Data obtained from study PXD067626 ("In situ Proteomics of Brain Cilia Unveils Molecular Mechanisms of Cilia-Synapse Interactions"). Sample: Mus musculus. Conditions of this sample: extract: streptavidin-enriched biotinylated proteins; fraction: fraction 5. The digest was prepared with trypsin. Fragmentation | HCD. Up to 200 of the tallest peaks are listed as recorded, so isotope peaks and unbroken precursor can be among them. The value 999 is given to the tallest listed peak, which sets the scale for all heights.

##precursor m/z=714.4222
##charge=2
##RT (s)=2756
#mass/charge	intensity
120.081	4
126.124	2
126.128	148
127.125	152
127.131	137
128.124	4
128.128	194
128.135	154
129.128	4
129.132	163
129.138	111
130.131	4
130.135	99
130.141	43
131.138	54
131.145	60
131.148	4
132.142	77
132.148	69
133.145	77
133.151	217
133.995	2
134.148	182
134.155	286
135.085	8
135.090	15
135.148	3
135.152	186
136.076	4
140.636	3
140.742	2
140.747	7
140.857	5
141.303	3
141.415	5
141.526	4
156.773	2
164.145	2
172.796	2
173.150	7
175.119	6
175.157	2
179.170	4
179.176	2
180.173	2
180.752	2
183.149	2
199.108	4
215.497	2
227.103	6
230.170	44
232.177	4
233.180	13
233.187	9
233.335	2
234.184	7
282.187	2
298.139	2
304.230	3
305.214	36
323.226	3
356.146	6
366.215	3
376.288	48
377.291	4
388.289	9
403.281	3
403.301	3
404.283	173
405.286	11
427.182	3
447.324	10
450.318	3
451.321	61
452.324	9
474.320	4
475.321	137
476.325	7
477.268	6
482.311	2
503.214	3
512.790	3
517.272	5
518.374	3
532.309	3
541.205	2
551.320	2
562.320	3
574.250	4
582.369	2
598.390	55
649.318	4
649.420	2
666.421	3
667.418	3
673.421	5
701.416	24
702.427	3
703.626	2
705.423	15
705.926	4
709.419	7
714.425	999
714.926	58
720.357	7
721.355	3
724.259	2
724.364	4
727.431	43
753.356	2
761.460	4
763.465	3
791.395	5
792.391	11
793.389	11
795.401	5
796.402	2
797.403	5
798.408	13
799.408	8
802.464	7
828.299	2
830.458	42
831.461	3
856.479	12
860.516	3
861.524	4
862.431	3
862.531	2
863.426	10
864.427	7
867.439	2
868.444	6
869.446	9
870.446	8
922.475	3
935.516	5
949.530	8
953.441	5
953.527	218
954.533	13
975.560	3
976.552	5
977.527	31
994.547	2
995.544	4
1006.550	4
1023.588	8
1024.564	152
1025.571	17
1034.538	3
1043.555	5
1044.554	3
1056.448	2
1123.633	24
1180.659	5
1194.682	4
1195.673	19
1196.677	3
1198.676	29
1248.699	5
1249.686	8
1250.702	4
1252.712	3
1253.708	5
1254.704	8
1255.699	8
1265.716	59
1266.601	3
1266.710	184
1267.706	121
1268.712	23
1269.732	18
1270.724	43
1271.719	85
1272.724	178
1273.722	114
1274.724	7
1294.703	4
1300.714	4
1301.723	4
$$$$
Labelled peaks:
y(1) 451.321
y(2) 598.390
y(3) 727.431
y(4) 856.479
y(5) 953.527
y(5) 2+ 477.268
y(6) 1024.564
y(6) 2+ 512.790
b(1) 404.283
b(2) 475.321
b(4) 701.416
b(5) 830.458
b(6) 977.527
y(3)-H2O 709.419
y(5)-H2O 935.516
y(6)-H2O 1006.550
a(1) 376.288
a(2) 447.324
a(4) 673.421
a(5) 802.464
a(6) 949.530
p-H2O 2+ 705.423
p 2+ 714.425
internal PE-CO 199.108
internal PE 227.103
internal APE 298.139
internal PEE 356.146
internal APEE 427.182
internal PEEF 503.214
Imm-F 120.081
intact tag 305.214
tag reporter 126.124
tag reporter 126.128
tag reporter 127.125
tag reporter 127.131
tag reporter 128.124
tag reporter 128.128
tag reporter 128.135
tag reporter 129.128
tag reporter 129.132
tag reporter 129.138
tag reporter 130.131
tag reporter 130.135
tag reporter 130.141
tag reporter 131.138
tag reporter 131.145
tag reporter 131.148
tag reporter 132.142
tag reporter 132.148
tag reporter 133.145
tag reporter 133.151
tag reporter 134.148
tag reporter 134.155
tag reporter 135.148
tag reporter 135.152
a(1) 13C 377.291
b(1) 13C 405.286
y(1) 13C 452.324
b(2) 13C 476.325
p-H2O 2+ 13C 705.926
p 2+ 13C 714.926
b(5) 13C 831.461
y(5) 13C 954.533
y(6) 13C 1025.571
Top candidate: (+304.21)-VAPEEFK(+304.21) 99%
Mods: a TMTpro tag on the N-terminus and a TMTpro tag on K7
Elemental formula: C54[13C]14H108N10[15N]4O18
Calculated monoisotopic mass: 1426.8317 Da
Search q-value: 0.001
Order taken from the database: none